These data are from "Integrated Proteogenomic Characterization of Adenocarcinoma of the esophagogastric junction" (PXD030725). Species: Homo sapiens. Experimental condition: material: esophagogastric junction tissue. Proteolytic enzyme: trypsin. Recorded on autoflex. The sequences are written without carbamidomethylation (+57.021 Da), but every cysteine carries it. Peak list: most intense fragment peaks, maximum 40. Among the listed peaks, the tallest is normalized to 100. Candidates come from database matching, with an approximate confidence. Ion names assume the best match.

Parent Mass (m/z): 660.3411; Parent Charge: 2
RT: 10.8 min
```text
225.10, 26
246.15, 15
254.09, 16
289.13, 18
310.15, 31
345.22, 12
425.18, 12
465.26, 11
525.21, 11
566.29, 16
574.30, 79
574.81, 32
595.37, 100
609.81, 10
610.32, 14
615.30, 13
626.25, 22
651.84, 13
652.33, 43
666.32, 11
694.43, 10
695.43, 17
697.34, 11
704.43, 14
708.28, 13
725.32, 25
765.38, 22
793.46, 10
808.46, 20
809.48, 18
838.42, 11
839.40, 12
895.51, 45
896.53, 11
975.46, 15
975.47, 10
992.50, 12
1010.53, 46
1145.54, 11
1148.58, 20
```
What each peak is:
y2 +AR	246.15
y3 +V	345.22
y5 +LH	595.37
y6 +V	694.43
y7 +N	808.46
y8 +S	895.51
y9 +D	1010.53
y10 2+ +H	574.30
y11 2+ +A	609.81
b3 +TAH	310.15
b6 +DSN	626.25
b7 +V	725.32
b9 +LH	975.46
b11 +VA	1145.54
y4-NH3	465.26
b7-NH3	708.28
p-NH3 2+	651.84
Leading candidate: TAHDSNVLHVAR - 99%
Elemental formula: C55H90N20O18 | Calculated mass: 1318.6742 Da | Matched intensity: 56% | Bonds covered: 10 of 11 | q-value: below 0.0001 | Source protein: WD repeat-containing protein 41 (WDR41, Q9HAD4) | Location: 320-331 | Organism: Homo sapiens | Measured neutral mass: 1318.668 Da